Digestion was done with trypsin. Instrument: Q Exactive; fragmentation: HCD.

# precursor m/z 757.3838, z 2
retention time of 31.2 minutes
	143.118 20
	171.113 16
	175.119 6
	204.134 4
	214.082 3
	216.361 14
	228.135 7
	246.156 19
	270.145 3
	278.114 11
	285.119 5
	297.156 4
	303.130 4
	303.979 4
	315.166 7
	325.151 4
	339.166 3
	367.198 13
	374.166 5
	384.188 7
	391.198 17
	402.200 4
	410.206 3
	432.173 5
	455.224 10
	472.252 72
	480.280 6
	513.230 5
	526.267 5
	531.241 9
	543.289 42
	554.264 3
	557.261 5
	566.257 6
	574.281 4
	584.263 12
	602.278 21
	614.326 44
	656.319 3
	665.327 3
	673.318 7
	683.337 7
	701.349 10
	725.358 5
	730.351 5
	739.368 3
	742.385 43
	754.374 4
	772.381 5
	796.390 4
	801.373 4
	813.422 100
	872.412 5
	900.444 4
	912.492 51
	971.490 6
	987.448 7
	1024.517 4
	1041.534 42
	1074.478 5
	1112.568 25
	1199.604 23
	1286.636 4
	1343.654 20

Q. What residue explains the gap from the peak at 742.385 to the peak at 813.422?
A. The observed gap, 71.037, agrees with the residue mass of alanine (A), 71.037.

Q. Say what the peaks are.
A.
* 175.119 = y1 +R
* 246.156 = y2 +A
* 472.252 = y4 +PE
* 543.289 = y5 +A
* 614.326 = y6 +A
* 742.385 = y7 +Q
* 813.422 = y8 +A
* 912.492 = y9 +V
* 1041.534 = y10 +E
* 1112.568 = y11 +A
* 1199.604 = y12 +S
* 1286.636 = y13 +S
* 1343.654 = y14 +G
* 171.113 = b2 +AV
* 228.135 = b3 +G
* 315.166 = b4 +S
* 402.200 = b5 +S
* 602.278 = b7 +AE
* 701.349 = b8 +V
* 772.381 = b9 +A
* 900.444 = b10 +Q
* 526.267 = y5-NH3
* 725.358 = y7-NH3
* 796.390 = y8-NH3
* 297.156 = b4-H2O
* 384.188 = b5-H2O
* 455.224 = b6-H2O
* 584.263 = b7-H2O
* 683.337 = b8-H2O
* 754.374 = b9-H2O
* 143.118 = a2
* 574.281 = a7
* 303.130 = int. GSSA

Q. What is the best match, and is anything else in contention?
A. AVGSSAEVAQAAPEAR
Assignment confidence: confident

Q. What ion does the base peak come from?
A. Peak at m/z 813.422, assigned y8: the last 8 residues (AQAAPEAR), charge 1+.

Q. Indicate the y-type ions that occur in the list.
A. y1, y2, y4, y5, y6, y7, y8, y9, y10, y11, y12, y13 and y14.

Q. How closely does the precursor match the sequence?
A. That is an error of -0.1 ppm, since the calculated m/z is 757.3839.

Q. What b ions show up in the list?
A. b2, b3, b4, b5, b7, b8, b9 and b10.